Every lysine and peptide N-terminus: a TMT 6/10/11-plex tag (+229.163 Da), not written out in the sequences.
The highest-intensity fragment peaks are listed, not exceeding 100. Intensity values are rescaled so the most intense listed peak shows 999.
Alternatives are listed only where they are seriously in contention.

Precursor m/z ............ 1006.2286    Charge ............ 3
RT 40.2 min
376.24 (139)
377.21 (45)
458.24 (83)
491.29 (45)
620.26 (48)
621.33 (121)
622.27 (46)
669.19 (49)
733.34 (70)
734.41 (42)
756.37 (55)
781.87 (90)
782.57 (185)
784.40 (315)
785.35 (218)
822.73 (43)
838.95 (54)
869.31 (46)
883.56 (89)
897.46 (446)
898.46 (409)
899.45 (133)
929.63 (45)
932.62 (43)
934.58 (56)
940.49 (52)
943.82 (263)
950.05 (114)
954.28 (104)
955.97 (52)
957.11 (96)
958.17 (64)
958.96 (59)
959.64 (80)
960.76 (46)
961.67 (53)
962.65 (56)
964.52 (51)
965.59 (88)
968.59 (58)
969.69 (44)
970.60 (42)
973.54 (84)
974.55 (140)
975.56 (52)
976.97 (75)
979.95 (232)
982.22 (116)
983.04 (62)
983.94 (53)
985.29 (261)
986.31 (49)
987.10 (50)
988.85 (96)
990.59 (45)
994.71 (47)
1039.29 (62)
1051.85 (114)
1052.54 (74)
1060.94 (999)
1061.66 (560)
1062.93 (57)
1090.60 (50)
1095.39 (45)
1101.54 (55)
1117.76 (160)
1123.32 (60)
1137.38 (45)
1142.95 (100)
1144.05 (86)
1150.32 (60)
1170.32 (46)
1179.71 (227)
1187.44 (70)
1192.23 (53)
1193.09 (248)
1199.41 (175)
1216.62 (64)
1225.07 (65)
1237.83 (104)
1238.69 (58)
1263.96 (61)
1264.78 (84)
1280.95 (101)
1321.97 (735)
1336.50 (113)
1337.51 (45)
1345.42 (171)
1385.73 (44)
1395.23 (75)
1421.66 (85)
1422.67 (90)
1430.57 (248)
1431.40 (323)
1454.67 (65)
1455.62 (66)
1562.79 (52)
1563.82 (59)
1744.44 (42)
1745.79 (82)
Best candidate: VEYYIPGSTTNPEVFKLEDK (0.99)
Elemental formula: C131[13C]12H221N26[15N]3O41
Matched intensity: 28%
Species: Homo sapiens
Order not fixed by the main ion series: V1-E2, P6-T10, P12-V14
Annotation: 1060.94 [y15(2+)]; 897.46 [b5]; 784.40 [b4]; 1199.41 [b17(2+)]; 974.55 [y13-H2O(2+)]; 376.24 [y1]; 621.33 [b3]; 1237.83 [y6]; 1142.95 [b16(2+)]; 781.87 [y9(2+)]; 458.24 [b2]; 1455.62 [b11 isotope]; 1454.67 [b11]; 1238.69 [y6 isotope]; 756.37 [a4]; 838.95 [y10(2+)]; 1090.60 [y5]; 620.26 [y3]; 622.27 [b3 isotope]; 491.29 [y2]; 377.21 [y1 isotope]

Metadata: Taxonomy: Homo sapiens. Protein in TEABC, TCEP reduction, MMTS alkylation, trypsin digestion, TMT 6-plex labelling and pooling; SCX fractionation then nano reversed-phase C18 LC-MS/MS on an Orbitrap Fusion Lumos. Proteolysis: trypsin. Fragmentation: CID; instrument: Orbitrap Fusion Lumos. Fragment masses are of low resolution, good to about 0.5 m/z.